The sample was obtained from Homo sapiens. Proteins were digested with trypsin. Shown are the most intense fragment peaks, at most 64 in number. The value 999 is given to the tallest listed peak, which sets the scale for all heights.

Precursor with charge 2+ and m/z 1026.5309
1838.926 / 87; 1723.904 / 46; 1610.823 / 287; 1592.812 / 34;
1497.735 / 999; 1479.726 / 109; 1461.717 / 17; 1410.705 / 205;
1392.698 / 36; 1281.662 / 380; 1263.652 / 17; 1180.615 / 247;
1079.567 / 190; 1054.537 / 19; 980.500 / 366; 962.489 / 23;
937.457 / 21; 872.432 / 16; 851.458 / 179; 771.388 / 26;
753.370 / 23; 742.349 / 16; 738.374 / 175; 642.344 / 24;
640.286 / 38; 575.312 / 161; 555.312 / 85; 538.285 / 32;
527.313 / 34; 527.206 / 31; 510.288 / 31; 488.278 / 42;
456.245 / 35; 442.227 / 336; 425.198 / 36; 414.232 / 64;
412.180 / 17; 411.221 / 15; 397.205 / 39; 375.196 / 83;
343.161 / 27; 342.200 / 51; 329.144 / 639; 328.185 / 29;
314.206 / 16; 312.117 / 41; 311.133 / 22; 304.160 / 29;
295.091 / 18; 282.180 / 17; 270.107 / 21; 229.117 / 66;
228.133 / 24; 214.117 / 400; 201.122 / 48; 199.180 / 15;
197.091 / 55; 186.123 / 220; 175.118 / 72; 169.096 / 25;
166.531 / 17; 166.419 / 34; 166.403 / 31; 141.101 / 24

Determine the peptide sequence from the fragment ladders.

The 2+ precursor ion, m/z 1026.5309, has neutral mass 2051.047 Da.

y ions: C-terminus first, starting mass water plus a proton (19.018):
y1 175.118: +156.100 = R
y2 304.160: +129.042 = E
y3 375.196: +71.036 = A
y4 488.278: +113.082 = L/I
y5 575.312: +87.034 = S
y6 738.374: +163.062 = Y
y7 851.458: +113.084 = L/I
y8 980.500: +129.042 = E
y9 1079.567: +99.067 = V
y10 1180.615: +101.048 = T
y11 1281.662: +101.047 = T
y12 1410.705: +129.043 = E
y13 1497.735: +87.030 = S
y14 1610.823: +113.088 = L/I
y15 1723.904: +113.081 = L/I
y16 1838.926: +115.022 = D
From the final y ion to the whole peptide (MH+): 213.13 = perhaps G + R, or N + V (order unknown)

With a proton (1.007) as the starting point, the b ladder from the N-terminus reads:
b2 214.117: +213.110 = perhaps G + R, or N + V (order unknown)
b3 329.144: +115.027 = D
b4 442.227: +113.083 = L/I
b5 555.312: +113.085 = L/I
b6 642.344: +87.032 = S
b7 771.388: +129.044 = E
b8 872.432: +101.044 = T

That gives [213.110]DLLSETTVELYSLAER; these steps do not settle the rest. I and L are not distinguished.

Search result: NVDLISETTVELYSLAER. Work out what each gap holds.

The gap of 213.110 is NV, calculated 213.111.
The peptide's calculated mass is 2051.042 Da.

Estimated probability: 0.99
Ion assignments: 175.118 y1, 186.123 a2, 197.091 b2-17, 201.122 internal IS, 214.117 b2, 229.117 internal DL, 304.160 y2, 311.133 b3-18, 312.117 b3-17, 314.206 internal LIS, 328.185 internal VDL, 329.144 b3, 342.200 internal DLI, 375.196 y3, 414.232 a4, 425.198 b4-17, 442.227 b4, 488.278 y4, 527.313 a5, 538.285 b5-17, 555.312 b5, 575.312 y5, 642.344 b6, 738.374 y6, 753.370 b7-18, 771.388 b7, 851.458 y7, 872.432 b8, 962.489 y8-18, 980.500 y8, 1054.537 b10-18, 1079.567 y9, 1180.615 y10, 1263.652 y11-18, 1281.662 y11, 1392.698 y12-18, 1410.705 y12, 1479.726 y13-18, 1497.735 y13, 1592.812 y14-18, 1610.823 y14, 1723.904 y15, 1838.926 y16